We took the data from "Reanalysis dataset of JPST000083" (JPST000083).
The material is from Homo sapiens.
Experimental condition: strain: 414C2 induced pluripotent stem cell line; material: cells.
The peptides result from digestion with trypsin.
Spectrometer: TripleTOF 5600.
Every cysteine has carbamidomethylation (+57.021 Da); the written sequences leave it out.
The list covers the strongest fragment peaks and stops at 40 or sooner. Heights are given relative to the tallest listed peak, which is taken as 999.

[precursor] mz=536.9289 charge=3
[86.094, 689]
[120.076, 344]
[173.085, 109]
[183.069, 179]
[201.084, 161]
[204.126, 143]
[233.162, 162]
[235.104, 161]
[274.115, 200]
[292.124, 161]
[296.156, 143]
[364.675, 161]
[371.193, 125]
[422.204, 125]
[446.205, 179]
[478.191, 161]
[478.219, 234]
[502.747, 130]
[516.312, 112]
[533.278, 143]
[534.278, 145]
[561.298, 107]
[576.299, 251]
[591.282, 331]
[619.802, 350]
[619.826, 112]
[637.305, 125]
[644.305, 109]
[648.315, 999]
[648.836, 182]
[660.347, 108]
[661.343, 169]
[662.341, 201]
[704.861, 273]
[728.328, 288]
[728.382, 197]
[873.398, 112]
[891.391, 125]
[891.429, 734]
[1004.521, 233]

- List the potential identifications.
  EALGSFIYHLCNGK [secure]

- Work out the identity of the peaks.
  * 86.094 = imm. L/I
* 201.084 = b2
* 235.104 = int SF
* 296.156 = b3-H2O
* 364.675 = y6 2+
* 371.193 = b4
* 446.205 = y7 2+
* 502.747 = y8 2+
* 591.282 = y5
* 619.802 = y10 2+
* 637.305 = b11-H2O 2+
* 648.315 = y11 2+
* 704.861 = y12 2+
* 891.429 = y7

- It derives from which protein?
  Integral membrane protein 2C (ITM2C, Q9NQX7), residues 212 to 225.

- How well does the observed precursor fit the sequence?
  -7.3 ppm, based on a calculated m/z of 536.9328.